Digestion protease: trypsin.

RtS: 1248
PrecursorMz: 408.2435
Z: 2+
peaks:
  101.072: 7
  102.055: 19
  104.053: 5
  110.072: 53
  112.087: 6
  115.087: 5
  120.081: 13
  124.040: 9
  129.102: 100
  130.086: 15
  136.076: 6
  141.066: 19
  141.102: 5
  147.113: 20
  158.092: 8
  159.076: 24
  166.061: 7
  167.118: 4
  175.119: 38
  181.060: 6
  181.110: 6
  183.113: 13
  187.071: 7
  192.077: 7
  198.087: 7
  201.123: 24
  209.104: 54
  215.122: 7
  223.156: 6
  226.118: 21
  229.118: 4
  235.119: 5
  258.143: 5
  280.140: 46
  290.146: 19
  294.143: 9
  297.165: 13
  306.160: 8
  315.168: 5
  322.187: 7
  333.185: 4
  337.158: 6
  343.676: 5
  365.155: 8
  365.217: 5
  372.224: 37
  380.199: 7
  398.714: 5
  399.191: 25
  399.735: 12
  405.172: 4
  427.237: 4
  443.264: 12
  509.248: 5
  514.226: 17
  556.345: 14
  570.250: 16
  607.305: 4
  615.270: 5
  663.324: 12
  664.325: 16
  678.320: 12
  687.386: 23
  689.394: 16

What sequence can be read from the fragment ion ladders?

The neutral mass calculated from the precursor m/z 408.2435 and charge 2+ is 814.472 Da.

The y ladder begins at 19.018 (water plus a proton) and is read from the C-terminus:
y1 147.113: +128.095 = K
y3 372.224: +225.111 = possibly P + Q
y4 443.264: +71.040 = A
y5 556.345: +113.081 = L/I
y6 687.386: +131.041 = M
Between the last y ion and the whole peptide (MH+): 128.09 = K

Together the steps give KMLA<225.111>K, with each open stretch written as its mass. I and L are not distinguished.

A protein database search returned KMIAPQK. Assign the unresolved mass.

225.111 = PQ (calculated 225.111)
Its calculated mass is 814.473 Da, and the precursor gives 814.472.

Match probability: 99%
Peak labels:
immonium Q 101.072
immonium M 104.053
y1-H2O 129.102
y1-NH3 130.086
y1 147.113
y2-NH3 258.143
y3 372.224
p-NH3(2+) 399.735
b4-NH3 427.237
y4 443.264
y5 556.345
y6 687.386